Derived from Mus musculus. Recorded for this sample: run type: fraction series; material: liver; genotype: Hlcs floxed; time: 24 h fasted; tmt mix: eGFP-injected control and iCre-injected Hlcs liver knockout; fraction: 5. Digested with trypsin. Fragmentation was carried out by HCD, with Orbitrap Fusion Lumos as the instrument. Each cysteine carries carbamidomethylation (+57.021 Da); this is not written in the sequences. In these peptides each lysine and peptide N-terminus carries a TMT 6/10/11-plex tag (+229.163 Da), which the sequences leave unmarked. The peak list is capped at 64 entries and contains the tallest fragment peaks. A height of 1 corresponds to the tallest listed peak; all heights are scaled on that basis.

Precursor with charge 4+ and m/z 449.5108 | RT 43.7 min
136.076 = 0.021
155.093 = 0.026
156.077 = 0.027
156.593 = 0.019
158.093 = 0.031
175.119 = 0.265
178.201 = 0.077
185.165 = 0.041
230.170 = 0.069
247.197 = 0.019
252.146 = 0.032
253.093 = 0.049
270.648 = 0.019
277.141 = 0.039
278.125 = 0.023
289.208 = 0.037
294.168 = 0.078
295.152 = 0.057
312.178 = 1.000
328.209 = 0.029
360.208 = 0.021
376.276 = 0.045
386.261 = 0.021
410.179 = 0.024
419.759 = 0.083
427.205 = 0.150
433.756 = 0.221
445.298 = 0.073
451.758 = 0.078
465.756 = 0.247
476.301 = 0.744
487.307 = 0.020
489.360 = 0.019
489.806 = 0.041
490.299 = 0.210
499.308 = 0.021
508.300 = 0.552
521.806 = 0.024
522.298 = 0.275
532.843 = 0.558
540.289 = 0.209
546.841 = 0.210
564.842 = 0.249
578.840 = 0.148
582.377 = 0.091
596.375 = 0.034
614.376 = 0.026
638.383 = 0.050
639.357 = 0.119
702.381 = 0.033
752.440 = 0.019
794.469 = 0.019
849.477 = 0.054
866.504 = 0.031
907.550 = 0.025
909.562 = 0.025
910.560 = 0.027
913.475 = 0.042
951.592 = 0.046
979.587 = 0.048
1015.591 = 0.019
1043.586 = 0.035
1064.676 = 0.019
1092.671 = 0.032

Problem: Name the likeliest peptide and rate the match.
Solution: {"SM[Oxidation]VRPGGLLVIDHR": "98%"}

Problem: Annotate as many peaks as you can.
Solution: 312.178 y2 | 522.298 b8 2+ | 175.119 y1 | 465.756 b7 2+ | 540.289 y4 | 427.205 y3 | 578.840 b9 2+ | 639.357 y5 | 294.168 y2-H2O | 230.170 tag ion | 295.152 y2-NH3 | 253.093 int DH | 979.587 b8-CH4SO | 913.475 b7-NH3 | 289.208 a1 | 1043.586 b8 | 702.381 b4-NH3 | 1092.671 b9-CH4SO | 866.504 b7-CH4SO | 158.093 y1-NH3 | 410.179 y3-NH3 | 360.208 b4 2+ | 499.308 b3-CH4SO | 156.593 y2 2+ | 270.648 y4 2+ | 752.440 y6 | 1015.591 a8

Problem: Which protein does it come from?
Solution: Glycine N-methyltransferase (Gnmt, Q9QXF8), residues 163 to 176.

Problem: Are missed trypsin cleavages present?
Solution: None.

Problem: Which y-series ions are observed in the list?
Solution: y1, y2, y3, y4, y5 and y6.